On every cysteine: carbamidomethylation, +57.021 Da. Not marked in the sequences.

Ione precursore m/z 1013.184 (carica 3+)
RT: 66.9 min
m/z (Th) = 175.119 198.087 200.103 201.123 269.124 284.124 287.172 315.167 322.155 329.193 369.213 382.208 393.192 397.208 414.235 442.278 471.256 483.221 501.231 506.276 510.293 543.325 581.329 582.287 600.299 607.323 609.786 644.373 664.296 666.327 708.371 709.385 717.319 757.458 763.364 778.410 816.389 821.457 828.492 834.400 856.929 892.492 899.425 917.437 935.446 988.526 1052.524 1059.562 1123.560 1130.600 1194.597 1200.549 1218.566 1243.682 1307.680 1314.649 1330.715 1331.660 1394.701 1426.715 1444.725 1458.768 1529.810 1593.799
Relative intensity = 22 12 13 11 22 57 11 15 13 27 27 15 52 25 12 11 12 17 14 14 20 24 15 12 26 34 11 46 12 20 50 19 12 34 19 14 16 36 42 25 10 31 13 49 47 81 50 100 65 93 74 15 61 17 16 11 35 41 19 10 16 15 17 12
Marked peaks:
175.119  y1
200.103  internal-AQ
201.123  internal-SL
284.124  internal-PAD
315.167  internal-SGGL
322.155  y2
329.193  y3-CH4SO
393.192  y3
397.208  internal-PADI
414.235  b5
442.278  y4-CH4SO
471.256  b6
506.276  y4
510.293  internal-PADIL
543.325  y5-CH4SO
581.329  internal-PADILA
582.287  b7-H2O
600.299  b7
607.323  y5
644.373  y6-CH4SO
708.371  y6
757.458  y7-CH4SO
763.364  b8
816.389  b9-H2O
821.457  y7
828.492  y8-CH4SO
834.400  b9
892.492  y8
917.437  b10-H2O
935.446  b10
988.526  y9-CH4SO
1052.524  y9
1059.562  y10-CH4SO
1123.560  y10
1130.600  y11-CH4SO
1194.597  y11
1200.549  b13-H2O
1218.566  b13
1243.682  y12-CH4SO
1307.680  y12
1330.715  y13-CH4SO
1331.660  b14
1426.715  b15-H2O
1444.725  b15
1458.768  y14-CH4SO
1529.810  y15-CH4SO
1593.799  y15
Best hit: VSGGLGEYATPADILAQSLAACALTTIAM[Oxidation]R
Reliability: secure
Formula: C130H217N35O44S2
Intensity explained: 86%
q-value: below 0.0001
Stretches of unproven order: V1-L5, P11-D13, A16-S18

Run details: The biological source of the sample is Prevotella intermedia ATCC 25611 = DSM 20706. The enzyme used for digestion was trypsin. Note that the instrument was Orbitrap Fusion Lumos.